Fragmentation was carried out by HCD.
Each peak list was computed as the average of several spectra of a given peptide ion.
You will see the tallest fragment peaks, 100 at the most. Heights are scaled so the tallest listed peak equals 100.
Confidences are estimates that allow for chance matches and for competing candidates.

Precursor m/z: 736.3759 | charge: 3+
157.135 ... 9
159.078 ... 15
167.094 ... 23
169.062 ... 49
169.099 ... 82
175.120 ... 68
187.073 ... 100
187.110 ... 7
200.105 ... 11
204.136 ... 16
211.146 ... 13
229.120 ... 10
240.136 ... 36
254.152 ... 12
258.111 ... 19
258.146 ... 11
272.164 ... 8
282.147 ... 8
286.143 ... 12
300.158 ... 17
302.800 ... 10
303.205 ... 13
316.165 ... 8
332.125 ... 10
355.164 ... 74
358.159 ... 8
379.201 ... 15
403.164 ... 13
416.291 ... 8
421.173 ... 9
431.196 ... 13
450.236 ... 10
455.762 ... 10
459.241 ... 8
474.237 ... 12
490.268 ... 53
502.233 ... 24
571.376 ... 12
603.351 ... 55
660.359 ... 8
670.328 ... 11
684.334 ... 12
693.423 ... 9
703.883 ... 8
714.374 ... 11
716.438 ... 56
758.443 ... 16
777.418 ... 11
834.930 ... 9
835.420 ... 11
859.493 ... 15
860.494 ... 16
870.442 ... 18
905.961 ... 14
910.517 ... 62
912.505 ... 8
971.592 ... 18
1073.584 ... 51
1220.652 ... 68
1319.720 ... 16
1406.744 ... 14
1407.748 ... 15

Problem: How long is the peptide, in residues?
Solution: 19 residues.

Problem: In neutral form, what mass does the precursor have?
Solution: 2206.106 Da = 3 × (m/z − 1.00728).

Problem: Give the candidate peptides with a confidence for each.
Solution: EGLPAADFSVFYH[Carbamidomethyl]LISIDR
Assignment confidence: confident, 99%

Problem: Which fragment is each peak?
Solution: 159.078 [a2], 169.062 [b2-18], 169.099 [internal PA], 175.120 [y1], 187.073 [b2], 187.110 [internal SV], 211.146 [internal LP], 229.120 [internal ID], 240.136 [internal PAA], 258.111 [internal AAD], 272.164 [a3], 282.147 [b3-18], 300.158 [b3], 355.164 [internal PAAD], 358.159 [internal YH[Carbamidomethyl]], 379.201 [b4-18], 421.173 [internal ADFS], 450.236 [b5-18], 455.762 [y7^2], 490.268 [y4], 502.233 [internal PAADF], 603.351 [y5], 660.359 [y10^2], 703.883 [y11^2], 716.438 [y6], 777.418 [y12^2], 834.930 [y13^2], 835.420 [y13^2+i], 870.442 [y14^2], 905.961 [y15^2], 910.517 [y7], 1073.584 [y8], 1220.652 [y9], 1319.720 [y10], 1406.744 [y11], 1407.748 [y11+i]

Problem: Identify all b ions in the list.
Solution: b2 and b3.